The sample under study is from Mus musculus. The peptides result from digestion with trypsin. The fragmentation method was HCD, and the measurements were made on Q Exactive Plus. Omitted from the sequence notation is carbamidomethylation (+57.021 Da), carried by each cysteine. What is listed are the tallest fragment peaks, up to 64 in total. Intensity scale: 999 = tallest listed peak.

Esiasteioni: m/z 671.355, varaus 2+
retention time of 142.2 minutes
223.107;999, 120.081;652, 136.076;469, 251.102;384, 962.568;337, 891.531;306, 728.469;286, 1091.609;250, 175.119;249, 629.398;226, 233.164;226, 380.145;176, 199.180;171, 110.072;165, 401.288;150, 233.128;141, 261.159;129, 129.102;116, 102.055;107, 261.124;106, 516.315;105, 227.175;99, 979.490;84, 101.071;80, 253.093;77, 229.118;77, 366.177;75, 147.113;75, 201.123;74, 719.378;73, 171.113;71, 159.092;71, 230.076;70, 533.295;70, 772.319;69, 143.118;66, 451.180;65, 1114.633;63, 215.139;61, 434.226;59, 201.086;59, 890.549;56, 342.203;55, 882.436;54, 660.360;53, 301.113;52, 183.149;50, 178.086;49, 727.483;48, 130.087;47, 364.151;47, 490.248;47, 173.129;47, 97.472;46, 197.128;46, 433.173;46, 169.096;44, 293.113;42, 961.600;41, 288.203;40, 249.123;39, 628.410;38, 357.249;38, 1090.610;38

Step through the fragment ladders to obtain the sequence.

Given a precursor m/z of 671.355 and a charge of 2+, the neutral mass equals 1340.695 Da.

y series, reading in from the C-terminus, initial value water plus a proton (19.018):
y1 175.119: +156.101 = R
y2 288.203: +113.084 = L/I
y3 401.288: +113.085 = L/I
y4 516.315: +115.027 = tentatively D
y5 629.398: +113.083 = L/I
y6 728.469: +99.071 = V
y7 891.531: +163.062 = Y
y8 962.568: +71.037 = A
y9 1091.609: +129.041 = E
What remains between the final y ion and the whole peptide (MH+)? 250.09 = tentatively S + Y, order unknown

b series, N-terminal end first, starting from the mass of a proton (1.007):
b2 251.102: +250.095 = tentatively S + Y, order unknown
b3 380.145: +129.043 = E
b4 451.180: +71.035 = A

The steps fix {250.095}EAYVL{115.027}LLR, where a mass stands for residues that they leave open. Mass does not tell L from I, so L stands for either.

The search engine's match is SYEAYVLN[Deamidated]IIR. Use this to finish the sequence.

SY accounts for the 250.095 gap (calc. 250.095).
N[Deamidated] accounts for the 115.027 gap (calc. 115.027).
Total: 1340.698 Da calculated, 1340.695 Da from the precursor.

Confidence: 99%
Labelled peaks: 102.055 (E immonium); 136.076 (Y immonium); 175.119 (y1); 199.180 (int. II-CO); 201.086 (int. EA); 201.123 (int. LN[Deamidated]-CO); 223.107 (a2); 227.175 (int. II); 229.118 (int. LN[Deamidated]); 251.102 (b2); 288.203 (y2); 293.113 (int. YE); 342.203 (int. LN[Deamidated]I); 364.151 (int. YEA); 380.145 (b3); 401.288 (y3); 433.173 (b4-H2O); 451.180 (b4); 516.315 (y4); 629.398 (y5); 728.469 (y6); 891.531 (y7); 962.568 (y8); 1091.609 (y9)